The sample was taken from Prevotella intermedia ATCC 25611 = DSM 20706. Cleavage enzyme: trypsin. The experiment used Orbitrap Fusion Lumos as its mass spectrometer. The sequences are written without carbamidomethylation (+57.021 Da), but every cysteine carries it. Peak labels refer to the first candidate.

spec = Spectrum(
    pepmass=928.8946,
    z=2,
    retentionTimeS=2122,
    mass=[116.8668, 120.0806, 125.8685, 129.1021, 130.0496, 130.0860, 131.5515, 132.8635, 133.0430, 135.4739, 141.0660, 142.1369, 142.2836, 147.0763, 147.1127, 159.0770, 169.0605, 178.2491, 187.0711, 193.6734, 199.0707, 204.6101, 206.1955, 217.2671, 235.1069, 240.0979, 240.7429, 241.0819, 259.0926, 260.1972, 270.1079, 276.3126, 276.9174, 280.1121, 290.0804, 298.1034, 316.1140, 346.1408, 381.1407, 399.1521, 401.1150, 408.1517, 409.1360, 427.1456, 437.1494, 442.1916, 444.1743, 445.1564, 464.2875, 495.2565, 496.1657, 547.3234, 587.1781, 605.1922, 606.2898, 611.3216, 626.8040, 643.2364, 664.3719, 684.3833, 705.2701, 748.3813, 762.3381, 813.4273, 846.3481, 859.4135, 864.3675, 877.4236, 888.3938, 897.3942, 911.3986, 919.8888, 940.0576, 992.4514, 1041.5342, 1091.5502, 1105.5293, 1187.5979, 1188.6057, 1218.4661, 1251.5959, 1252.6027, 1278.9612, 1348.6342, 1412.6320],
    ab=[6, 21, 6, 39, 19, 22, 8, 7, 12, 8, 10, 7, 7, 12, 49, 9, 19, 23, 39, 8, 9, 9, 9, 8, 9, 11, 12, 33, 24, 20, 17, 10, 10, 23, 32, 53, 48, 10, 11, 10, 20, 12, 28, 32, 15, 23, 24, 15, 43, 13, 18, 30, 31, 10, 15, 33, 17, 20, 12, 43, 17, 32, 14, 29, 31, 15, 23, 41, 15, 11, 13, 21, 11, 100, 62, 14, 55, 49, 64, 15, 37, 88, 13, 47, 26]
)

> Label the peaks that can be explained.
y_1 147.11, y_2 260.20, y_4 464.29, y_5 611.32, y_6 748.38, y_7 877.42, y_8 992.45, y_9 1105.53, y_10 1252.60, y_10^2+ 626.80, y_11 1412.63, y_14^2+ 864.37, b_2 187.07, b_3 316.11, b_4 445.16, b_5 605.19, y_1-H2O 129.10, y_1-NH3 130.09, y_5-CH4SO 547.32, y_6-CH4SO 684.38, y_7-CH4SO 813.43, y_7-H2O 859.41, y_9-CH4SO 1041.53, y_10-CH4SO 1188.61, y_11-CH4SO 1348.63, y_12-H2O^2+ 762.34, b_2-H2O 169.06, b_3-H2O 298.10, b_4-H2O 427.15, b_5-H2O 587.18, a_2 159.08, prec-H2O^2+ 919.89, internal EE-H2O 241.08, internal EE 259.09, internal EC 290.08, internal ECF 437.15, F immonium 120.08, C(cam) immonium 133.04

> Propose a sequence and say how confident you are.
EGEECFIDEHM(+15.99)GFIK
Assignment confidence: 0.99

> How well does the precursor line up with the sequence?
Using the theoretical m/z of 928.8951, one obtains an error of -0.6 ppm.